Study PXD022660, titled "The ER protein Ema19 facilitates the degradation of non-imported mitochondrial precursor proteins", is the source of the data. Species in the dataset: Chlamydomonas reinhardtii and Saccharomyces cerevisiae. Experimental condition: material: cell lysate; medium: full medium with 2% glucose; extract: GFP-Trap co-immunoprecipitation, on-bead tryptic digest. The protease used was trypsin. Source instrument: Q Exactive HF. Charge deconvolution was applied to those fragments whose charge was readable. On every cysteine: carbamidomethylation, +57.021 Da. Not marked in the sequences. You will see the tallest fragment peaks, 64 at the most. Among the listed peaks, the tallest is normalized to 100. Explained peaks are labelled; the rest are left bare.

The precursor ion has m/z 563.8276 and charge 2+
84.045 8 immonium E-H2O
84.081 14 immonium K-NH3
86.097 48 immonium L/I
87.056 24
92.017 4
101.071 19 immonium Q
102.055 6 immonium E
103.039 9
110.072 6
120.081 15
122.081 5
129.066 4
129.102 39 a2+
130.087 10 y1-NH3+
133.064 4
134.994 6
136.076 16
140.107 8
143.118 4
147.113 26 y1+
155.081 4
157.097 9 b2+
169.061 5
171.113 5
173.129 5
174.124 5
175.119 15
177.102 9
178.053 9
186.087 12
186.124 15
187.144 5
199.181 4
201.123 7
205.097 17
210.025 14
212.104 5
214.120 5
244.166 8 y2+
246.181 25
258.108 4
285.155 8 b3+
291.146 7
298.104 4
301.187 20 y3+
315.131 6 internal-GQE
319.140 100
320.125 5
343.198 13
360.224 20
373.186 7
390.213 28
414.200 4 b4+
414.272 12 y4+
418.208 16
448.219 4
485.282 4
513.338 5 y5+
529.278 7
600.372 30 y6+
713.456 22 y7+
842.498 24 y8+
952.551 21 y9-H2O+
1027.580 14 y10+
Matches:
- VGQEISVLGPK (prob. 0.99)
Chemical formula: C50H87N13O16
Calculated monoisotopic mass: 1125.6394 Da
Precursor error: +1.1 ppm
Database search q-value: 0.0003
Protein match: Ribosome assembly protein 1 (RIA1, P53893)
Position in protein: 595-605
Species: Saccharomyces cerevisiae
Order not fixed by the main ion series: none